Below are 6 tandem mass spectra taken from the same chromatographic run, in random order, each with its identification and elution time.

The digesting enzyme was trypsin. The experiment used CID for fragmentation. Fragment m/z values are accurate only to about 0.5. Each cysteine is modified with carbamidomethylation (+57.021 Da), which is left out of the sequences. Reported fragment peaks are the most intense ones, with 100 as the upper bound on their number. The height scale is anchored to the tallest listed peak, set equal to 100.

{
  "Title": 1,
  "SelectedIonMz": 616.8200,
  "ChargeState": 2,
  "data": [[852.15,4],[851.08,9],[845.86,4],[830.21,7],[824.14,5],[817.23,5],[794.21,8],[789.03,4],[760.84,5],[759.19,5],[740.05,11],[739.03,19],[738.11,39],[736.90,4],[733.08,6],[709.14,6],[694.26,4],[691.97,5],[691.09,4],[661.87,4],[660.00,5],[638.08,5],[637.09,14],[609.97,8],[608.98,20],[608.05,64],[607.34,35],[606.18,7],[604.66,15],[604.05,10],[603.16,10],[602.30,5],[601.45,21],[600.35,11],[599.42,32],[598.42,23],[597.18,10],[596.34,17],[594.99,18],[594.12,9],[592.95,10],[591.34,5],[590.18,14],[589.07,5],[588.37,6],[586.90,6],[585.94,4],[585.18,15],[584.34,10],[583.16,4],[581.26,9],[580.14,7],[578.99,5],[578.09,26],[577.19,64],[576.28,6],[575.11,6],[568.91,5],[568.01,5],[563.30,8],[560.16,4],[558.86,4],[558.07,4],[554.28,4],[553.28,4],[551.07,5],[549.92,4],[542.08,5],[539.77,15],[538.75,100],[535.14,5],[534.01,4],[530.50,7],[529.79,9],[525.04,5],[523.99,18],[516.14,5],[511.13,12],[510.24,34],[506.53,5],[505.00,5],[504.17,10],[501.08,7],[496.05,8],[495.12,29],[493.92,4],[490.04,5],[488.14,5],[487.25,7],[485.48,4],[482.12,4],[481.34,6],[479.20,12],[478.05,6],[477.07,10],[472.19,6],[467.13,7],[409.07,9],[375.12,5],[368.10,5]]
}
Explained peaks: y10^2 (538.75); p-H2O^2 (608.05); y6 (738.11); y9^2 (510.24); b6 (495.12); y6 isotope (739.03); y4 (523.99); y5 (637.09); b6-H2O (477.07); y3 (409.07); b6 isotope (496.05); y4 isotope (525.04); y5 isotope (638.08)
Proposed sequence: GVGPALTIDSM[Oxidation]R, near certain, 99%
RT (min): 39.3

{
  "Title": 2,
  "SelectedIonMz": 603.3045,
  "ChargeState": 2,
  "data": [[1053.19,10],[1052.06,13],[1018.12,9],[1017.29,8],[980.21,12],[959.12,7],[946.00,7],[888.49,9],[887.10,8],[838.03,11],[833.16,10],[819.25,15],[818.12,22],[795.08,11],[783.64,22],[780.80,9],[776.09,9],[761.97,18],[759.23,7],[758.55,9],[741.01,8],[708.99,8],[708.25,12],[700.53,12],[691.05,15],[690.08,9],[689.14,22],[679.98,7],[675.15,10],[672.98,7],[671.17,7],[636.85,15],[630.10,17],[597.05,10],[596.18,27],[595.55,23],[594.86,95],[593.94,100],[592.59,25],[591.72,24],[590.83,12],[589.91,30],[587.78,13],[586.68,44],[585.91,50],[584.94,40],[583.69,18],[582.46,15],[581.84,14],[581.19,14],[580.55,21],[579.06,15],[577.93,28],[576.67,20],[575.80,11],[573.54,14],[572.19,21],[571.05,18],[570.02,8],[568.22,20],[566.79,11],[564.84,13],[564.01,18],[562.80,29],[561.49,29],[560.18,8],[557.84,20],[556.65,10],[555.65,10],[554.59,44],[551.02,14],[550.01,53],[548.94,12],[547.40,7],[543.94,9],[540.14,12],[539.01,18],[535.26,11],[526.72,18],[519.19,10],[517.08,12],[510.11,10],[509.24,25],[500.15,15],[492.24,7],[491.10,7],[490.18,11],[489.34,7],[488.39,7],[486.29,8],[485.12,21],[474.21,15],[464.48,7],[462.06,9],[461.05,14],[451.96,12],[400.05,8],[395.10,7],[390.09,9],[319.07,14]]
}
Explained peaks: p-H2O^2 (593.94); y6 (589.91); y7 (689.14); y8 (818.12); y8 isotope (819.25); y5 (461.05); y3 (319.07); y6 isotope (590.83); b5 (517.08); y4 (390.09); y7 isotope (690.08); y10 (1017.29); b9 (887.10); y7-H2O (671.17); y9-H2O^2 (464.48)
Proposed sequence: STAQEVEAAATK, near certain, 99%
RT (min): 28.9

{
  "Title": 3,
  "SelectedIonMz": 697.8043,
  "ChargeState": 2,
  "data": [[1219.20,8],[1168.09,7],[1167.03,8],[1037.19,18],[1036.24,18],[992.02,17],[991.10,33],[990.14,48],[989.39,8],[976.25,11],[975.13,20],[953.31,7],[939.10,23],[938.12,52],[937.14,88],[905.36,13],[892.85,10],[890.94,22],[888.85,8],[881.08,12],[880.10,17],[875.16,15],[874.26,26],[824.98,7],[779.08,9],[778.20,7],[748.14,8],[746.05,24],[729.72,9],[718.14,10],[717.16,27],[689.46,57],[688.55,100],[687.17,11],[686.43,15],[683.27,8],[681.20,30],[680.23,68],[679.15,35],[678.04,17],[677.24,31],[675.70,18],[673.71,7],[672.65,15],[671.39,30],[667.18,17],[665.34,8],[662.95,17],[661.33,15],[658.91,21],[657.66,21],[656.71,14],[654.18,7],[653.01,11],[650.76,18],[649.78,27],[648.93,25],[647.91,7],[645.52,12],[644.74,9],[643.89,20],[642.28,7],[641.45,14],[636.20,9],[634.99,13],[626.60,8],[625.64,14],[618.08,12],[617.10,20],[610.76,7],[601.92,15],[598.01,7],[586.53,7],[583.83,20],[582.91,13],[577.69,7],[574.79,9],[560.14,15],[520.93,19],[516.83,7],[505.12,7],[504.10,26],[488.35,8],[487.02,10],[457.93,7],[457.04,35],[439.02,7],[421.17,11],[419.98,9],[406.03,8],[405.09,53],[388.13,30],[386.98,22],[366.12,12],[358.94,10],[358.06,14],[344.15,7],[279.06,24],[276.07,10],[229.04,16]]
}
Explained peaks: p-H2O^2 (688.55); y3 (405.09); b9 (990.14); b9 isotope (991.10); y4 (504.10); y8 (874.26); b6 (648.93); y6 (746.05); b8 (890.94); y3-H2O (386.98); y9 (975.13); y5 (617.10); b4 (520.93); y8 isotope (875.16); y9 isotope (976.25); y4-NH3 (487.02); y2 (276.07); b3 (419.98); y3 isotope (406.03); y11 (1219.20); y9^2 (488.35); y4 isotope (505.12); b7 (778.20)
Proposed sequence: [Formyl]-M[Oxidation]DETGAELVEEK, very likely, 90%
RT (min): 41.3

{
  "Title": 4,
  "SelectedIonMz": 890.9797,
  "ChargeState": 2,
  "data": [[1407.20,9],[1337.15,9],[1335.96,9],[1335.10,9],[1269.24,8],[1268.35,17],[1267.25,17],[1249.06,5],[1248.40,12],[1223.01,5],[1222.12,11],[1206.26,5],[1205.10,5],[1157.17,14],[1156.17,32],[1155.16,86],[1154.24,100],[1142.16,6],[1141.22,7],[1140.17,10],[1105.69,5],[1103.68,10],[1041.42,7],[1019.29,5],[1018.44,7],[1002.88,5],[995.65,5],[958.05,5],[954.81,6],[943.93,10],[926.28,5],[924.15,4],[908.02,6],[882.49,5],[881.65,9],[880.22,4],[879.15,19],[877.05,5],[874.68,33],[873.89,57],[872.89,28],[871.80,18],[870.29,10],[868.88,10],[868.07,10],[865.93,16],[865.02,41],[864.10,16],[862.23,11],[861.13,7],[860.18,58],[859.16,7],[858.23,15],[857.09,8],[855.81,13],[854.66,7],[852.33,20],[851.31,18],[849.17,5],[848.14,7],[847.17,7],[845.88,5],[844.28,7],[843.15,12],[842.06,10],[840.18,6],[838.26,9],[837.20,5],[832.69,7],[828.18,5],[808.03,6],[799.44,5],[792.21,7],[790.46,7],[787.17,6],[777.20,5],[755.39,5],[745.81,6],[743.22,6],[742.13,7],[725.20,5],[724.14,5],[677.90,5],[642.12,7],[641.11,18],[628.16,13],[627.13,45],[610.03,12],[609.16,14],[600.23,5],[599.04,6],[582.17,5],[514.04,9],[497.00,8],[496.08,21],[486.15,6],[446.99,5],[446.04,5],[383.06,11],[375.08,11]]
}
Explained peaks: y11 (1154.24); y11 isotope (1155.16); b6 (627.13); b5-H2O (496.08); y6 (641.11); y12 (1267.25); b6-H2O (609.16); b6 isotope (628.16); b4-H2O (383.06); p-H2O^2 (881.65); b5 (514.04); b5-H2O isotope (497.00); y8 (857.09); y6 isotope (642.12); y7 (742.13); a5 (486.15); y8-NH3 (840.18); b8 (837.20); y9-H2O (926.28)
Proposed sequence: SLAEILPLSDTPGGPWK, near certain, 99%
RT (min): 74.9

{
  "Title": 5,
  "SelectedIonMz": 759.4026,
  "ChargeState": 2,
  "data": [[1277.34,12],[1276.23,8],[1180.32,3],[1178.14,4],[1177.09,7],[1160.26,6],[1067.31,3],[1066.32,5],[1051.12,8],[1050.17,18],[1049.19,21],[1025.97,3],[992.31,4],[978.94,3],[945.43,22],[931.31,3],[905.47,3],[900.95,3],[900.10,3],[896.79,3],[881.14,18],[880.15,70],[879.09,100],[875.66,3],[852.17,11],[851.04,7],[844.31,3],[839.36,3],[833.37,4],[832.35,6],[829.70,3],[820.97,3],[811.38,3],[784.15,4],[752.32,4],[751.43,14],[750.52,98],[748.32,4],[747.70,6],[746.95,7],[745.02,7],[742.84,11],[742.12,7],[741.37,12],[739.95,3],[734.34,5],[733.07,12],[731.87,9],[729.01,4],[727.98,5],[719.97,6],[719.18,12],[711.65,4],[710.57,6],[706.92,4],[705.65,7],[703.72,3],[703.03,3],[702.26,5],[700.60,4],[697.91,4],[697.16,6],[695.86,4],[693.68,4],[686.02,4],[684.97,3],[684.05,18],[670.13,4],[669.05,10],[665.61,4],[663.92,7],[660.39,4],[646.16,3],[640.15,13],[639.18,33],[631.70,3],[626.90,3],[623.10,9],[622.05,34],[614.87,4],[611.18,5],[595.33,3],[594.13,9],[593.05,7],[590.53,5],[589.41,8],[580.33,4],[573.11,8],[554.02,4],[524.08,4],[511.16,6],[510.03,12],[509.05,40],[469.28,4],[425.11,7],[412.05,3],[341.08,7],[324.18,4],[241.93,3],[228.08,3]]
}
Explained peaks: y7 (879.09); p-H2O^2 (750.52); y7 isotope (880.15); b5-NH3 (509.05); b6-NH3 (622.05); b6 (639.18); y9 (1049.19); y9 isotope (1050.17); b6 isotope (640.15); b7-NH3 (719.18); b5-NH3 isotope (510.03); y5 (669.05); b6-NH3 isotope (623.10); y10^2 (589.41); y3 (425.11); b3 (341.08); b8-NH3 (832.35); y4 (554.02); y8 (992.31); y5 isotope (670.13); b2 (241.93)
Proposed sequence: QIVQGLPIDEYSR, near certain, 99%
RT (min): 53.8

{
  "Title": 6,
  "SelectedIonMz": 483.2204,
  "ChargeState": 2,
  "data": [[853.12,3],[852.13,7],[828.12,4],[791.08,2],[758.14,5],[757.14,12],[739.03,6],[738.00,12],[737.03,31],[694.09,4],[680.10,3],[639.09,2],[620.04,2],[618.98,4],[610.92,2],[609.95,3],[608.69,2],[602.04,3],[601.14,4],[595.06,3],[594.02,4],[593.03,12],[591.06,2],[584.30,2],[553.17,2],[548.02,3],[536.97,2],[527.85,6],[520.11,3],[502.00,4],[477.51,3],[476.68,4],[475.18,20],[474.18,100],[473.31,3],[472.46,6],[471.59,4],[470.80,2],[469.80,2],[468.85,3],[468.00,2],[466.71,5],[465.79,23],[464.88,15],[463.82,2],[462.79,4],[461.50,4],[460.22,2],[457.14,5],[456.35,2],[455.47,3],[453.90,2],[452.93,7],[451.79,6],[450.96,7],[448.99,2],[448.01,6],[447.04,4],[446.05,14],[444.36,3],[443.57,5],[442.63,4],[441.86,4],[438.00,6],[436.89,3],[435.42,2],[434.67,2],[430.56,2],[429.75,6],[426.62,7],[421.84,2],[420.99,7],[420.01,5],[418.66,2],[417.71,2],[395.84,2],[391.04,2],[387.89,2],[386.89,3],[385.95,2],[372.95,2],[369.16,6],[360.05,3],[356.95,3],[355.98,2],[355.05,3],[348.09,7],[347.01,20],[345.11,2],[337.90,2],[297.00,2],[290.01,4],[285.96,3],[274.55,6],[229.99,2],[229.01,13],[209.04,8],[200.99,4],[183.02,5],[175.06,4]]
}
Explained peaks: p-H2O^2 (474.18); y7 (737.03); y3 (347.01); y4 (446.05); b2 (229.01); y7 isotope (738.00); y5 (593.03); y8 (852.13); y1 (175.06); y4 isotope (447.04); y5 isotope (594.02); b6-H2O (601.14); a2 (200.99); b5-H2O (502.00); y2 (290.01); y6 (680.10); b5 (520.11); b3 (285.96); y8 isotope (853.12); b4-H2O (355.05)
Proposed sequence: LDGSM[Oxidation]VGDR, near certain, 99%
RT (min): 18.7